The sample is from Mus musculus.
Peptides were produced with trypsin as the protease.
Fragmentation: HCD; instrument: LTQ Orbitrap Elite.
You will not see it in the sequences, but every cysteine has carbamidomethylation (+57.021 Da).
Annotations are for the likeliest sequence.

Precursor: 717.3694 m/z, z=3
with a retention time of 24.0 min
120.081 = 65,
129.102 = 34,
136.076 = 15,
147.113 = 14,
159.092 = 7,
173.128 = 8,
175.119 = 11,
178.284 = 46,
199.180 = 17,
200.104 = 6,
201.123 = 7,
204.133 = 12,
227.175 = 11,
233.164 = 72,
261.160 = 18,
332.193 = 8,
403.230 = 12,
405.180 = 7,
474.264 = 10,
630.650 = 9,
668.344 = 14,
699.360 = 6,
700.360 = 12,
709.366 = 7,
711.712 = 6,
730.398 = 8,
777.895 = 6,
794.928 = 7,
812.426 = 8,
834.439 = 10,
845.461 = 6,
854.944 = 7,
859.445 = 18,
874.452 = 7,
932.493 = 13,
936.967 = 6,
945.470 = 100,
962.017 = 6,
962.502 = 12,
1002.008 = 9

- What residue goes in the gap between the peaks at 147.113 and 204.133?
  The interval measures 57.020 and matches glycine (G), residue mass 57.021.

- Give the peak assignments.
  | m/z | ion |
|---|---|
| 120.081 | imm F |
| 129.102 | y1-H2O |
| 147.113 | y1 |
| 173.128 | int TV-CO |
| 200.104 | int AQ |
| 201.123 | int TV |
| 204.133 | y2 |
| 233.164 | a2 |
| 261.160 | b2 |
| 332.193 | y3 |
| 403.230 | y4 |
| 474.264 | y5 |
| 630.650 | y18 3+ |
| 668.344 | y19 3+ |
| 730.398 | y14 2+ |
| 794.928 | y15 2+ |
| 859.445 | y16 2+ |
| 874.452 | b16 2+ |
| 936.967 | y18-NH3 2+ |
| 945.470 | y18 2+ |
| 1002.008 | y19 2+ |

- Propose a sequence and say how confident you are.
  * FLGDEETVRKAMEAVAAQGK (prob. 99%)